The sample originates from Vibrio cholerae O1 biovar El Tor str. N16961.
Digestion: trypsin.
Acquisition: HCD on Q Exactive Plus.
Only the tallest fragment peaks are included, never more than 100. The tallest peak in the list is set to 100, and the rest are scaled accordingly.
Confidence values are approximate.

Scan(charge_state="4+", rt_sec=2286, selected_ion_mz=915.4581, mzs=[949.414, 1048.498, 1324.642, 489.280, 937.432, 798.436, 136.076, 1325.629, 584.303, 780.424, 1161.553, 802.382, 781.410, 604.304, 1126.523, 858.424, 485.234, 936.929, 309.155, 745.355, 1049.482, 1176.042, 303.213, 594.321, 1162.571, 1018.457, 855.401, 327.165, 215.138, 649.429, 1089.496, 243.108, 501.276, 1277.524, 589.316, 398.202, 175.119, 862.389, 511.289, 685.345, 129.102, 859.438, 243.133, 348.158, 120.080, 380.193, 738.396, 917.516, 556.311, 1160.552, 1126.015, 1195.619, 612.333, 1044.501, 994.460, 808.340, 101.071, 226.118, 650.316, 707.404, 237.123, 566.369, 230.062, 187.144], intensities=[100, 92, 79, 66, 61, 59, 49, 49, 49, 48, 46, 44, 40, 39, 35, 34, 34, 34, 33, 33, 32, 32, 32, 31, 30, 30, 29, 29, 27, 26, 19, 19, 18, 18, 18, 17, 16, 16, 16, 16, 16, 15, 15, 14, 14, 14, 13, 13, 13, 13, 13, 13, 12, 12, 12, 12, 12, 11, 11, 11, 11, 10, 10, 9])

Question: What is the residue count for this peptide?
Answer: The peptide has 32 residues.

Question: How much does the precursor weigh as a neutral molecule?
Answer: Result 3657.803 Da; calc: (m/z − 1.00728) × 4.

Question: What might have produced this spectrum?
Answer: LENQVTLPQTAITYTLYGDNVYIVSEEN[Deamidated]GEKR - secure, 98%

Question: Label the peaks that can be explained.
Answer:
101.07	imm Q
136.08	imm Y
175.12	y1
215.14	a2
226.12	PQ internal
243.11	NQ internal
243.13	b2
303.21	y2
309.16	PQT-H2O internal
327.17	PQT internal
398.20	PQTA internal
485.23	b4
489.28	y4
511.29	PQTAI internal
556.31	a5
584.30	b5
604.30	y5
612.33	PQTAIT internal
685.35	b6
780.42	b7-H2O
781.41	b7-NH3
798.44	b7
855.40	y15^2+
862.39	y7
936.93	y16^2+
937.43	y16^2+ isotope
949.41	y8
1048.50	y9
1161.55	y10
1176.04	y20^2+
1195.62	b11
1324.64	y11

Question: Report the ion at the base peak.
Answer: The peak at m/z 949.414 is assigned to y8, which represents the last 8 residues (SEENGEKR), charge 1+.